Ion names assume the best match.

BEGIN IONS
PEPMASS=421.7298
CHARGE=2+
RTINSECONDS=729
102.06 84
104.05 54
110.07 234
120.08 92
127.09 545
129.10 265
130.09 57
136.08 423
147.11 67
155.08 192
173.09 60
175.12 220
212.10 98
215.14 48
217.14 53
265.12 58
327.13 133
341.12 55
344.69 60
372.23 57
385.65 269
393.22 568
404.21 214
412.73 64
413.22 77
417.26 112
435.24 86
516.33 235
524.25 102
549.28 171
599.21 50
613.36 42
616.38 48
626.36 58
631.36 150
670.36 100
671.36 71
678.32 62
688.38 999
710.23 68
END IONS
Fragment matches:
y1 +R 175.12
y3 +NK 417.26
y4 +V 516.33
y5 +D 631.36
y6 +G 688.38
y6^2 344.69
y7^2 +P 393.22
b2 +GP 155.08
b3 +G 212.10
b4 +D 327.13
y6-H2O 670.36
y6-NH3 671.36
a2 127.09
p-H2O^2 412.73
p-NH3^2 413.22
Interpretation: GPGDVNKR
Confidence in the match: confident
PTMs: none
Monoisotopic mass: 841.4406 Da
Error: +5.3 ppm
From protein: NADPH-dependent 2,4-dienoyl-CoA reductase, sulfur reductase (SAMN02745219_03268, A0A1M6LXL7)
Residues the ladder does not order: N6-K7

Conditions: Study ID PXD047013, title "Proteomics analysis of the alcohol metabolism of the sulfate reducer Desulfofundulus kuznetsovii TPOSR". Sample organism: Desulfofundulus sp. TPOSR. Sample conditions: strain: TPOSR (DSM 110707); genome: GCF_011393055.1; material: cells; treatment: methanol (20 mM) as electron donor; time: mid-exponential phase. Protease: trypsin. Run on Orbitrap Exploris 480, fragmented with HCD.